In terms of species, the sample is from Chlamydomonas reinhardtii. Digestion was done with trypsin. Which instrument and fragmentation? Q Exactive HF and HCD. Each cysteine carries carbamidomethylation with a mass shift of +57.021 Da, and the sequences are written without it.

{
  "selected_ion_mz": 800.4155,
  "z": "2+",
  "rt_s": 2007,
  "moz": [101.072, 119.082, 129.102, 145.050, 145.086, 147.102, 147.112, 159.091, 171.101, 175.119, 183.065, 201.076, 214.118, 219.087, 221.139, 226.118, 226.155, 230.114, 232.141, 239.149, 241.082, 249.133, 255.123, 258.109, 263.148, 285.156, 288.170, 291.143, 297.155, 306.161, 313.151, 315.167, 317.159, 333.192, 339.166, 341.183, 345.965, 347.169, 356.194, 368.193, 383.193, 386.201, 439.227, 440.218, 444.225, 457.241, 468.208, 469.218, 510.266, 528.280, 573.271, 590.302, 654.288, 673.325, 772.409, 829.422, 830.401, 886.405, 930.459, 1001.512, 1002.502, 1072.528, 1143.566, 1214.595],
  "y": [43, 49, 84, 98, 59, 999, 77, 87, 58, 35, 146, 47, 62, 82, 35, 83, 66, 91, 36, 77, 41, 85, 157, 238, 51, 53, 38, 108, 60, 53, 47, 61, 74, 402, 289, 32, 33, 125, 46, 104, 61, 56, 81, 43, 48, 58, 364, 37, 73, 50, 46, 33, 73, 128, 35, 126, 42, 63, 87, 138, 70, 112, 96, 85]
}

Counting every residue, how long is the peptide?
19 residues in total.

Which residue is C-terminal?
Arginine, written R.

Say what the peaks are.
175.119 → y1
232.141 → y2
673.325 → y7
772.409 → y8
829.422 → y9
930.459 → y10
1001.512 → y11
1072.528 → y12
1143.566 → y13
1214.595 → y14
315.167 → b4
386.201 → b5
457.241 → b6
528.280 → b7
226.118 → b3-18
297.155 → b4-18
368.193 → b5-18
439.227 → b6-18
510.266 → b7-18
214.118 → int AAA
230.114 → int ATG
285.156 → int AAAA
383.193 → int VGPE

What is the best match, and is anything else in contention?
ATAAAAAAATGVGPEASGR, high